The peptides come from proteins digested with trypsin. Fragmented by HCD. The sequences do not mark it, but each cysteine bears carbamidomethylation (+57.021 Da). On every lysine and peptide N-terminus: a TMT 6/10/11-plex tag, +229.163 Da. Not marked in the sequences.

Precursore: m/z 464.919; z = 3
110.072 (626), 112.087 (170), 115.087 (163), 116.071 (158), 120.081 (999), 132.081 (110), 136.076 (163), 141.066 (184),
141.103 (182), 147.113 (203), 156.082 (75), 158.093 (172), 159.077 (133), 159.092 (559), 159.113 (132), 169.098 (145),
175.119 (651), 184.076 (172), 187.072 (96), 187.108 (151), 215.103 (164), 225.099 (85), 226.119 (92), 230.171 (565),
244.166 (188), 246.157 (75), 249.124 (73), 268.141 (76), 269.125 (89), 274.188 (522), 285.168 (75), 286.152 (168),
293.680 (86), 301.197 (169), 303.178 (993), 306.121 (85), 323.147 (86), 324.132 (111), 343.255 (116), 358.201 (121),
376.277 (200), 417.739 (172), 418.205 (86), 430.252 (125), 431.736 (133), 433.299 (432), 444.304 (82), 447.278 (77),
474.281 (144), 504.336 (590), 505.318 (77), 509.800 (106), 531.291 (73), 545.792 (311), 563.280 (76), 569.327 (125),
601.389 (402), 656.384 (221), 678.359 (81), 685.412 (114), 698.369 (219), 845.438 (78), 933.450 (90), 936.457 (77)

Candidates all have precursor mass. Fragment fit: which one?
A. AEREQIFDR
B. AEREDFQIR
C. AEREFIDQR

Candidate C. Series b and y, matched ions: 5 for A, 5 for B and 10 for C.

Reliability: 0.99
Assigned peaks: 112.09 [Imm-R-NH3]; 120.08 [Imm-F]; 158.09 [y(1)-NH3]; 175.12 [y(1)]; 230.17 [intact tag]; 285.17 [b(3)-NH3^2]; 286.15 [y(2)-NH3]; 293.68 [b(3)^2]; 303.18 [y(2)]; 358.20 [b(4)^2]; 418.21 [y(3)]; 430.25 [b(2)]; 431.74 [b(5)^2]; 531.29 [y(4)]; 545.79 [b(7)^2]; 569.33 [b(3)-NH3]; 678.36 [y(5)]; 698.37 [b(4)-NH3]; 845.44 [b(5)-NH3]